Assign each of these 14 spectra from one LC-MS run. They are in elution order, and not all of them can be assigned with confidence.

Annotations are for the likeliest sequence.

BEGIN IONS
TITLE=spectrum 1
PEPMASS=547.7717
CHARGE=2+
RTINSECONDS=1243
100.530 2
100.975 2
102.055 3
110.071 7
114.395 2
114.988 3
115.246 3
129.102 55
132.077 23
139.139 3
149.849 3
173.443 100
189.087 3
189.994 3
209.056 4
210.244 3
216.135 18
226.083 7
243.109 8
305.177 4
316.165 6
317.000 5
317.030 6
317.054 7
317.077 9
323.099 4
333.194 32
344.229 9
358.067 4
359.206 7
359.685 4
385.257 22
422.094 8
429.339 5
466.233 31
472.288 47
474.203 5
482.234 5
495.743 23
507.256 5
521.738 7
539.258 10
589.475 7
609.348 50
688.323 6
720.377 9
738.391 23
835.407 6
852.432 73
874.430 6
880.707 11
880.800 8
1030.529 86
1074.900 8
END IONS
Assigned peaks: 385.26 = y3 +PRL | 472.29 = y4 +S | 609.35 = y5 +H | 305.18 = y5(2+) | 738.39 = y6 +E | 852.43 = y7 +N | 243.11 = b2 +NQ | 720.38 = y6-H2O | 835.41 = y7-NH3 | 482.23 = y8-NH3(2+) | 226.08 = b2-NH3 | 539.26 = p-NH3(2+) | 102.06 = imm. E | 110.07 = imm. H
Putative IDs: {"NQNEHSPRL": "very high"}
Molecular formula: C44H71N17O16
Calculated mass: 1093.5265 Da
Precursor mass error: +2.2 ppm
Explained intensity: 34%
Cleavages seen: 5 of 8

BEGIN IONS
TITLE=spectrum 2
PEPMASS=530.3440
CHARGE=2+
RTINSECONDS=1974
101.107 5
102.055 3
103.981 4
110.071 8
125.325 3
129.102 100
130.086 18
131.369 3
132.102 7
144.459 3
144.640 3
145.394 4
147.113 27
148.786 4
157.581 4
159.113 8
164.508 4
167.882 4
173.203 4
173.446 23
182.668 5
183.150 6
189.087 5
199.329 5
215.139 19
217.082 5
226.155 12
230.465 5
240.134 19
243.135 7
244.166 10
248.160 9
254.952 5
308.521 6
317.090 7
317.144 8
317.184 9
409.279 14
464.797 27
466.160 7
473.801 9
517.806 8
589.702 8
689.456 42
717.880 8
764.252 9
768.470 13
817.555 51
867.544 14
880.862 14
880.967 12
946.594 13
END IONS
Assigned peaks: 147.11 = y1 +K | 248.16 = y2 +T | 689.46 = y6 | 817.56 = y7 +K | 409.28 = y7(2+) | 946.59 = y8 +E | 473.80 = y8(2+) | 243.14 = b2 +IE | 129.10 = y1-H2O | 130.09 = y1-NH3 | 464.80 = y8-H2O(2+) | 215.14 = a2 | 101.11 = imm. K | 102.06 = imm. E
Putative IDs: {"IEKSKLITK": "high"}
Molecular formula: C48H90N12O14
Calculated mass: 1058.6699 Da
Precursor mass error: +3.3 ppm
Explained intensity: 55%
Cleavages seen: 5 of 8

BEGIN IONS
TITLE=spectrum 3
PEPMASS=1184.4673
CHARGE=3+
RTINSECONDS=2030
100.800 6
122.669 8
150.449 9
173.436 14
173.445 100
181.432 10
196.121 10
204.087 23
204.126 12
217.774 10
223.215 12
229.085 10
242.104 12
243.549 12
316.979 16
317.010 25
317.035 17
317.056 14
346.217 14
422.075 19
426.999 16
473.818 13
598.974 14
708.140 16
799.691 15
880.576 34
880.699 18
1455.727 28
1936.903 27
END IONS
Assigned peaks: no ion series assigned
Putative IDs: no confident match

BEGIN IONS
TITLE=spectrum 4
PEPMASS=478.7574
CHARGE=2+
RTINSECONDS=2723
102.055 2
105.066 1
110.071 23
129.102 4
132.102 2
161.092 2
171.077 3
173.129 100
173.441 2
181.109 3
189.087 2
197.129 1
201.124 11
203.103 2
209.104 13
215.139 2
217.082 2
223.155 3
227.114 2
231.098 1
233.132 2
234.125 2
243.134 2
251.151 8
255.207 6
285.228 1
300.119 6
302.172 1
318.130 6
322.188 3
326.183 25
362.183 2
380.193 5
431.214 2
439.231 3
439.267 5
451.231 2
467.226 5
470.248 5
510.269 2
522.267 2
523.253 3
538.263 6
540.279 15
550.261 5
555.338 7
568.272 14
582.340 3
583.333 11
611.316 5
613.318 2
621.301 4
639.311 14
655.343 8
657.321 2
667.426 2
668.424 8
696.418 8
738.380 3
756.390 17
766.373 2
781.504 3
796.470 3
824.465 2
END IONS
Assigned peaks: 132.10 = y1 +L | 326.18 = y3 +GH | 439.27 = y4 +L | 655.34 = y6 +SE | 756.39 = y7 +T | 201.12 = b2 +LS | 302.17 = b3 +T | 251.15 = y2-H2O | 738.38 = y7-H2O | 613.32 = b6-H2O | 173.13 = a2 | 470.25 = p-NH3(2+) | 161.09 = int ST-CO | 171.08 = int ST-H2O | 189.09 = int ST | 215.14 = int EL-CO | 217.08 = int SE | 243.13 = int EL | 300.12 = int TSE-H2O | 318.13 = int TSE | 431.21 = int TSEL | 102.06 = imm. E | 110.07 = imm. H
Putative IDs: {"LSTSELGHL": "moderate", "SITSELHAV": "very low"}
The fragments do not clearly separate these candidates.

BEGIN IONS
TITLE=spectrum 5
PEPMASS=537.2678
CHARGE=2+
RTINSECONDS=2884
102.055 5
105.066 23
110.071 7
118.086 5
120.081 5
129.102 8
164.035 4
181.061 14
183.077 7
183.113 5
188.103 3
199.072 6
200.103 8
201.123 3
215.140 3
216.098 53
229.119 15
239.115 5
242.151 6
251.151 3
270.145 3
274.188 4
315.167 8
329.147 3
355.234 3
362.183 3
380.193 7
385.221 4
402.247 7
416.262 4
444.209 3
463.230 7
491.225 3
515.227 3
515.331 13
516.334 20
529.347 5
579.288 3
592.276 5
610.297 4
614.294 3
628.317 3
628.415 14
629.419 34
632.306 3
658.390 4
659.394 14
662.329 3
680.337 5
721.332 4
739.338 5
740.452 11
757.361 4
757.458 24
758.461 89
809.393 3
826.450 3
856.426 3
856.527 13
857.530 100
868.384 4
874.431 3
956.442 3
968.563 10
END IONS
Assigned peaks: 118.09 = y1 +V | 632.31 = y5 | 874.43 = y7 +EL | 200.10 = b2 +AQ | 329.15 = b3 +E | 579.29 = b5 +LH | 680.34 = b6 +T | 956.44 = b8 +FE | 229.12 = y2-H2O | 614.29 = y5-H2O | 856.43 = y7-H2O | 183.08 = b2-NH3 | 662.33 = b6-H2O | 809.39 = b7-H2O | 102.06 = imm. E | 110.07 = imm. H | 120.08 = imm. F
Putative IDs: {"AQELHTFEV": "high"}
Molecular formula: C48H72N12O16
Calculated mass: 1072.5189 Da
Precursor mass error: +2.0 ppm
Explained intensity: 13%
Cleavages seen: 6 of 8

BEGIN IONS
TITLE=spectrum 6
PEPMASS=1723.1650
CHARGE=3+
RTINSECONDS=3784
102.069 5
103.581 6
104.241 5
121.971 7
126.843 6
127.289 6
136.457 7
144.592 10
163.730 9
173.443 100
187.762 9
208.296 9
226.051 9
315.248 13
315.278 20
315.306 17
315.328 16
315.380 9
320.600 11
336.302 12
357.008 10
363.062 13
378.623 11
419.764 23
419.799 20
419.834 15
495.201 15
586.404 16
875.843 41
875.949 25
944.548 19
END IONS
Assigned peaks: no ion series assigned
Putative IDs: no peptide assigned

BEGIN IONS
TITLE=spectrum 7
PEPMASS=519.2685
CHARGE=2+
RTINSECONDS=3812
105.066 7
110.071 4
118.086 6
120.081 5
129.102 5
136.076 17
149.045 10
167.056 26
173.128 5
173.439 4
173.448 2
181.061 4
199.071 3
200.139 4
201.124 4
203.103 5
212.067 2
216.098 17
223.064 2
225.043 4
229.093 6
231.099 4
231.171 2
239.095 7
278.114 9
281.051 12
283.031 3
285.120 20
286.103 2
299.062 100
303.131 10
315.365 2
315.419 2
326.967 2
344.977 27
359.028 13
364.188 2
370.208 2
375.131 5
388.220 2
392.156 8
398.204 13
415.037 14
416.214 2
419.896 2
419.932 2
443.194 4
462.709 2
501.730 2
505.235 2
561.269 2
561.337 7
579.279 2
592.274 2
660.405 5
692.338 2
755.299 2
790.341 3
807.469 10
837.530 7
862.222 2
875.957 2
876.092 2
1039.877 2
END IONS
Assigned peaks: 118.09 = y1 +V | 231.17 = y2 +L | 216.10 = b2 +SQ | 303.13 = b3 +S | 416.21 = b4 +I | 579.28 = b5 +Y | 199.07 = b2-NH3 | 285.12 = b3-H2O | 286.10 = b3-NH3 | 398.20 = b4-H2O | 561.27 = b5-H2O | 790.34 = b7-NH3 | 388.22 = a4 | 364.19 = int SIY | 392.16 = int YNN | 136.08 = imm. Y
Putative IDs: {"SQSIYNNLV": "high"}
Molecular formula: C45H72N12O16
Calculated mass: 1036.5189 Da
Precursor mass error: +3.4 ppm
Explained intensity: 24%
Cleavages seen: 6 of 8

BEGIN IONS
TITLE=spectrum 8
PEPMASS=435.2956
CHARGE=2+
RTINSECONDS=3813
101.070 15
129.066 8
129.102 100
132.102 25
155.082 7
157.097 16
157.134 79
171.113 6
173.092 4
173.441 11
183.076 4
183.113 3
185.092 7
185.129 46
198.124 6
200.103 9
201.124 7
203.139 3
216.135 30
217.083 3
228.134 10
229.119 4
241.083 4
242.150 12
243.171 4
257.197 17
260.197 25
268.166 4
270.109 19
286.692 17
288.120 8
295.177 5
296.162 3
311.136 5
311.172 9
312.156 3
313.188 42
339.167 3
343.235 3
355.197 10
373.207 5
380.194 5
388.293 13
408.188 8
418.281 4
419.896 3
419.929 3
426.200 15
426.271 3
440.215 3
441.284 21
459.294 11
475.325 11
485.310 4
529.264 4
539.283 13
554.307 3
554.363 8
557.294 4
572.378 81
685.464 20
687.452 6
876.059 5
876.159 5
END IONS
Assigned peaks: no ion series assigned
Putative IDs: unknown

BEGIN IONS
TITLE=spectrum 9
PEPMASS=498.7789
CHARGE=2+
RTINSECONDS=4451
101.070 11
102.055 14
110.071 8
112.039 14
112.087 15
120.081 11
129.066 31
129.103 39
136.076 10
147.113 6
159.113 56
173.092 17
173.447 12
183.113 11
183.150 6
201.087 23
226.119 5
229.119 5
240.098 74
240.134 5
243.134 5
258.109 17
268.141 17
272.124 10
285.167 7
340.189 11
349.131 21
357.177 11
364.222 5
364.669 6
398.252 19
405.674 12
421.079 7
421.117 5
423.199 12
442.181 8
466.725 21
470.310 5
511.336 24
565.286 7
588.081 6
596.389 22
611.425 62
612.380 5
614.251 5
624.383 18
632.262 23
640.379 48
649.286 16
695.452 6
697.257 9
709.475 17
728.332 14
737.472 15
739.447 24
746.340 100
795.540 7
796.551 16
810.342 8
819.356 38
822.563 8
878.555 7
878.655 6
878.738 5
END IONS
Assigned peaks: 147.11 = y1 +K | 511.34 = y4 +KVH | 640.38 = y5 +E | 739.45 = y6 +V | 258.11 = b2 +QE | 357.18 = b3 +V | 129.10 = y1-H2O | 240.10 = b2-H2O | 101.07 = a1 | 102.06 = imm. E | 110.07 = imm. H
Putative IDs: {"QEVEKVHK": "moderate"}

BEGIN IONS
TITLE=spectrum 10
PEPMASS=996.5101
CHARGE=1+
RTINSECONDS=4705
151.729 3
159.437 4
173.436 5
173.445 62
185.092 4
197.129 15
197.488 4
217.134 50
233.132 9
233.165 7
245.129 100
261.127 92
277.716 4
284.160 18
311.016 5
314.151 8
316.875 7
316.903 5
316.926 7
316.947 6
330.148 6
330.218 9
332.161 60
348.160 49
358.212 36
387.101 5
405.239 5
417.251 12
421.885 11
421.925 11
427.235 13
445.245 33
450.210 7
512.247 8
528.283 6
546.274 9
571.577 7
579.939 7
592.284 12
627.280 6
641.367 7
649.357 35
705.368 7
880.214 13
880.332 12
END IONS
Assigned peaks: 405.24 = y4 | 649.36 = y6 +PF | 261.13 = b2 +M(+15.99)L | 348.16 = b3 +S | 592.28 = b5 +PF | 705.37 = b6 +I | 197.13 = b2-CH4SO | 284.16 = b3-CH4SO | 528.28 = b5-CH4SO | 641.37 = b6-CH4SO | 233.13 = a2 | 314.15 = int SPF-H2O | 332.16 = int SPF | 358.21 = int PFI | 445.25 = int LSPF
Putative IDs: {"M(+15.99)LSPFISSV": "moderate", "SPFLTITSM": "very low"}
The fragments do not clearly separate these candidates.

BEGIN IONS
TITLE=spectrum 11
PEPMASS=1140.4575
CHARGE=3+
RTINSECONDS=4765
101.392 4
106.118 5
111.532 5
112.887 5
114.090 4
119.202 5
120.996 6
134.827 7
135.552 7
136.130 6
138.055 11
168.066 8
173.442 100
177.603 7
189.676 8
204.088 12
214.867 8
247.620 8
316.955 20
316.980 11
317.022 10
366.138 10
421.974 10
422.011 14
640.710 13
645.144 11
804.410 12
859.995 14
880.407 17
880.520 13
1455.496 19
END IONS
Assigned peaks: no ion series assigned
Putative IDs: unassigned

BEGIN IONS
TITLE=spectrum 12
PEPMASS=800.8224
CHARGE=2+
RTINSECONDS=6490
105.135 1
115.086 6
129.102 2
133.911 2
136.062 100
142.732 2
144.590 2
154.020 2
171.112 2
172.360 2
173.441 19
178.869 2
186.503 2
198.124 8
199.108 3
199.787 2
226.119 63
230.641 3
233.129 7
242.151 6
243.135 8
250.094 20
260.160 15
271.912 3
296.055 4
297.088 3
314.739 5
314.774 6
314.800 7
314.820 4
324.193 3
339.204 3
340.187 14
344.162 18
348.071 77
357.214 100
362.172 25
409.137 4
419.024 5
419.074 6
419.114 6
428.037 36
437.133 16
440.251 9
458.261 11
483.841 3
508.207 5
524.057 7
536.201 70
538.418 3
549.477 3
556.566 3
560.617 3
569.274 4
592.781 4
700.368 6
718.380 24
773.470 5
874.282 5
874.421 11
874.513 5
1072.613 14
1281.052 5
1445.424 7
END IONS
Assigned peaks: no ion series assigned
Putative IDs: not identified

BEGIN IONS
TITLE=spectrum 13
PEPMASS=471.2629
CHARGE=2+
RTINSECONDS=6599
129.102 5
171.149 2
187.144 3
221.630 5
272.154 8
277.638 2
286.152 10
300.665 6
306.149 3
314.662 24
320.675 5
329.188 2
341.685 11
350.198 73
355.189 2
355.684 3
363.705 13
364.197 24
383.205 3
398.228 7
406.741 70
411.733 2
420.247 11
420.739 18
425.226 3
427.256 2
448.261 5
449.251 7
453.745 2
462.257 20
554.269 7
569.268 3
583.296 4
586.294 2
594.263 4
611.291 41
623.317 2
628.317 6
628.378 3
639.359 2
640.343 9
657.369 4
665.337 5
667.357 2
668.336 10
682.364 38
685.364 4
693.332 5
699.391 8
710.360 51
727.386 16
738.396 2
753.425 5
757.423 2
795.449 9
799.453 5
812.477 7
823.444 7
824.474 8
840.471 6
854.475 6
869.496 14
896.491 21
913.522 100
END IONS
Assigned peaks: no ion series assigned
Putative IDs: unknown

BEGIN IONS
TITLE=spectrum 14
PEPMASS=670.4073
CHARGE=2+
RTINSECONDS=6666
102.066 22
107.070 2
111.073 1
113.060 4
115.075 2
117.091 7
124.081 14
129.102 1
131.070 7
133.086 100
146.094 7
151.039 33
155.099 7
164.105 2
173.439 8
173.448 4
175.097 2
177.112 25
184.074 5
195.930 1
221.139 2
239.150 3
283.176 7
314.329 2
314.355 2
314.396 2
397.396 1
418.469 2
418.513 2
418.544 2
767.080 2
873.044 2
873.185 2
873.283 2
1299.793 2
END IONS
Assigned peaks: no ion series assigned
Putative IDs: no confident match

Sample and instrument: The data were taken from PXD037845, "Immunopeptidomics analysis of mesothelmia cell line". Species: Homo sapiens. Undigested sample; no protease applied. What were the spectra measured on? Orbitrap Fusion.